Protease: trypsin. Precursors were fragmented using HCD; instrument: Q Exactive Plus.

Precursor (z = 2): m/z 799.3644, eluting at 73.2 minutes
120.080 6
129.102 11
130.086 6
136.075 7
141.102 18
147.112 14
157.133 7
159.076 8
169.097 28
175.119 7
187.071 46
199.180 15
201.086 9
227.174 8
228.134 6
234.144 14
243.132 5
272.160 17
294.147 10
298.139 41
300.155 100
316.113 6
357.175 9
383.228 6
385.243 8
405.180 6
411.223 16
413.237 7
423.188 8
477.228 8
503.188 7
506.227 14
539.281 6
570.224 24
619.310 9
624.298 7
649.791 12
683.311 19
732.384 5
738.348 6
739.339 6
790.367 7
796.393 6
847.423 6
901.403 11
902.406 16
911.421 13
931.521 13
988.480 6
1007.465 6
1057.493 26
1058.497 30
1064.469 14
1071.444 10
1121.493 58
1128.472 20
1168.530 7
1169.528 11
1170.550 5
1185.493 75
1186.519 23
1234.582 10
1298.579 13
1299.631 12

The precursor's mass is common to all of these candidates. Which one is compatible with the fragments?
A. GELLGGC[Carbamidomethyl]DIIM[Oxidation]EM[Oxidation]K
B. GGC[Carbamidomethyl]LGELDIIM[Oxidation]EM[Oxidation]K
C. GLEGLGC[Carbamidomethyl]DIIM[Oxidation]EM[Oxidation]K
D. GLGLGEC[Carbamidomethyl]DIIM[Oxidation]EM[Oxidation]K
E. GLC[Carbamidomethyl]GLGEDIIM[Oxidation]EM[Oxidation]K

Candidate A, GELLGGC[Carbamidomethyl]DIIM[Oxidation]EM[Oxidation]K. b and y ion matches: 15 for A, 7 for B, 13 for C, 9 for D and 7 for E.

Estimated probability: 0.99
Marked peaks:
m/z 129.102: y1-H2O
m/z 130.086: y1-NH3
m/z 147.112: y1
m/z 159.076: a2
m/z 187.071: b2
m/z 199.180: int. LL-CO
m/z 227.174: int. LL
m/z 228.134: int. LGG
m/z 243.132: int. EL
m/z 272.160: a3
m/z 294.147: y2
m/z 300.155: b3
m/z 385.243: a4
m/z 405.180: y3-H2O
m/z 413.237: b4
m/z 423.188: y3
m/z 506.227: y4-CH4SO
m/z 570.224: y4
m/z 619.310: y5-CH4SO
m/z 649.791: y11 2+
m/z 683.311: y5
m/z 790.367: precursor-H2O 2+
m/z 796.393: y6
m/z 847.423: y7-CH4SO
m/z 911.421: y7
m/z 1064.469: y9-CH4SO
m/z 1071.444: y8
m/z 1121.493: y10-CH4SO
m/z 1128.472: y9
m/z 1185.493: y10
m/z 1234.582: y11-CH4SO
m/z 1298.579: y11